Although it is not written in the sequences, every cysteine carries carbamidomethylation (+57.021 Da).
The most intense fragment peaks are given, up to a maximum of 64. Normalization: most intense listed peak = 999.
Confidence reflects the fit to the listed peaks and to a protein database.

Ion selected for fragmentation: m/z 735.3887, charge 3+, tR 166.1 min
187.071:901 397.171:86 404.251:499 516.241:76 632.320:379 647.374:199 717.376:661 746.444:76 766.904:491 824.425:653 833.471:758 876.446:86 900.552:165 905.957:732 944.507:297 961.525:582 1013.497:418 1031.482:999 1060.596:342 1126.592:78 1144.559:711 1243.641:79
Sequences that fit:
1. KALAQMSADDIVQSVKDSGLK [highly likely, 90%]
Modifications: none; Mass error: -3.4 ppm; Matched intensity: 60%; Measured neutral mass: 2203.144 Da
Fragment annotation:
187.071 901 internal AD
397.171 86 n/a
404.251 499 y4
516.241 76 b10(2+)
632.320 379 n/a
647.374 199 y6
717.376 661 n/a
746.444 76 y7
766.904 491 n/a
824.425 653 n/a
833.471 758 y8
876.446 86 n/a
900.552 165 n/a
905.957 732 n/a
944.507 297 y9-NH3
961.525 582 y9
1013.497 418 n/a
1031.482 999 b10
1060.596 342 y10
1126.592 78 n/a
1144.559 711 b11
1243.641 79 b12

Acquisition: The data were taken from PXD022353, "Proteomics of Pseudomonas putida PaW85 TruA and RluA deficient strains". Derived from Pseudomonas putida KT2440. The protease used was trypsin. The instrument in this experiment was LTQ Orbitrap XL.